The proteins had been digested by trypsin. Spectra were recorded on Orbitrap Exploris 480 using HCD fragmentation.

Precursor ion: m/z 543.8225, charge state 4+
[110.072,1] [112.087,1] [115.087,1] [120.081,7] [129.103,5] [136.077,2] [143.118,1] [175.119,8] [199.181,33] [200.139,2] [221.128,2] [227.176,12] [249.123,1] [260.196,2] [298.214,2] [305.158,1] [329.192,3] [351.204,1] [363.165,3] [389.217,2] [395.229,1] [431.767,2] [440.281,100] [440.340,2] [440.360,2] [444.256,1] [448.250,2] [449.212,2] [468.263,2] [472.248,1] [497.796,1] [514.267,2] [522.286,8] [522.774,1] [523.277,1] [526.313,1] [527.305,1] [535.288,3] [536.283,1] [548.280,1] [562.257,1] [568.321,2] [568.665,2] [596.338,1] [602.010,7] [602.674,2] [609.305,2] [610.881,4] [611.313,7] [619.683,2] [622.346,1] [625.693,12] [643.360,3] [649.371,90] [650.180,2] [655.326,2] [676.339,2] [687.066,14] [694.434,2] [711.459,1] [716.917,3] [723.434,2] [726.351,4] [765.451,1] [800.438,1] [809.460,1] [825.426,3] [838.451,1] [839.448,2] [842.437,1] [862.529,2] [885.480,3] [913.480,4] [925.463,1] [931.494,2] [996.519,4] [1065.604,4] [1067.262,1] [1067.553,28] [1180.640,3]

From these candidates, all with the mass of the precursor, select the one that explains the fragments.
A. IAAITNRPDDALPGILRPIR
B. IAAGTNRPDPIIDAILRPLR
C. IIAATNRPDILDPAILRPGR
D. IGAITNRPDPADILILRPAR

C, which is IIAATNRPDILDPAILRPGR. Match counts for b and y ions: 7 for A, 2 for B, 15 for C and 3 for D.

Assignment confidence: 0.99
Matched peaks: 440.281 [y(8)^2], 649.371 [y(18)^3], 199.181 [a(2)], 687.066 [y(19)^3], 625.693 [y(17)^3], 227.176 [b(2)], 175.119 [y(1)], 602.010 [y(16)^3], 1065.604 [b(10)], 610.881 [y(11)^2], 716.917 [y(13)^2], 329.192 [y(3)], 431.767 [y(8)-NH3^2], 298.214 [b(3)], 862.529 [y(8)-NH3], 468.263 [y(4)-NH3], 568.321 [y(15)^3], 694.434 [y(6)-NH3], 112.087 [Imm-R-NH3], 711.459 [y(6)], 497.796 [y(9)^2]